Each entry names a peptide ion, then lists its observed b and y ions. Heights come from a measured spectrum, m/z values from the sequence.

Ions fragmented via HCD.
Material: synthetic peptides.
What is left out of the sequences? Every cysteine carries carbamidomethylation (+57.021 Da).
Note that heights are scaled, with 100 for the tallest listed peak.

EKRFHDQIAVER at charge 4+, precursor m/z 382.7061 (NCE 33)
(175.12, 58) "y1"
(202.12, 2) "y3++"
(271.80, 2) "b6+++"
(304.16, 49) "y2"
(349.69, 11) "b5++"
(403.23, 100) "y3"
(407.20, 36) "b6++"
(414.25, 2) "b3"
(415.72, 25) "y7++"
(471.23, 61) "b7++"
(474.27, 55) "y4"
(484.25, 2) "y8++"
(527.78, 9) "b8++"
(563.29, 2) "b9++"
(587.35, 2) "y5"
(698.37, 5) "b5"
(813.40, 8) "b6"
(941.46, 2) "b7"

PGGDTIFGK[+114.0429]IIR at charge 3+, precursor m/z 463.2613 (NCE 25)
(155.08, 3) "b2"
(175.12, 21) "y1"
(212.10, 3) "b3"
(288.20, 23) "y2"
(322.22, 20) "y4++"
(327.13, 36) "b4"
(350.73, 32) "y5++"
(401.29, 35) "y3"
(424.26, 100) "y6++"
(428.18, 62) "b5"
(480.80, 2) "y7++"
(494.25, 2) "b9++"
(531.33, 2) "y8++"
(541.26, 61) "b6"
(588.84, 5) "y9++"
(617.35, 3) "y10++"
(643.42, 17) "y4"
(645.86, 8) "y11++"
(688.33, 9) "b7"
(700.45, 83) "y5"
(847.51, 59) "y6"
(987.49, 2) "b9"

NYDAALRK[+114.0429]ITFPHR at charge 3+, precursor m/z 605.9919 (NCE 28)
(175.12, 3) "y1"
(278.11, 10) "b2"
(393.14, 4) "b3"
(409.23, 6) "y3"
(464.18, 2) "b4"
(523.77, 1) "b8++"
(556.30, 5) "y4"
(580.31, 2) "b9++"
(584.84, 4) "y8++"
(641.38, 8) "y9++"
(657.35, 15) "y5"
(676.90, 15) "y10++"
(712.42, 29) "y11++"
(769.93, 100) "y12++"
(770.43, 68) "y6"
(851.46, 9) "y13++"

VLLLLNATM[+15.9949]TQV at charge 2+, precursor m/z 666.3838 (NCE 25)
(118.09, 7) "y1"
(213.16, 90) "b2"
(246.14, 23) "y2"
(326.24, 100) "b3"
(347.19, 23) "y3"
(439.33, 76) "b4"
(494.23, 12) "y4"
(552.41, 41) "b5"
(595.28, 19) "y5"
(666.31, 15) "y6"
(666.45, 19) "b6"
(737.49, 17) "b7"
(780.36, 20) "y7"
(838.54, 8) "b8"
(893.44, 17) "y8"
(985.58, 13) "b9"
(1006.52, 9) "y9"
(1086.62, 7) "b10"
(1119.61, 5) "y10"
(1214.68, 4) "b11"
(1232.69, 1) "y11"

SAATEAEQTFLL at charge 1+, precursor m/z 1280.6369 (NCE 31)
(230.11, 57) "b3"
(331.16, 33) "b4"
(460.20, 79) "b5"
(531.24, 100) "b6"
(660.28, 81) "b7"
(788.34, 40) "b8"
(889.39, 71) "b9"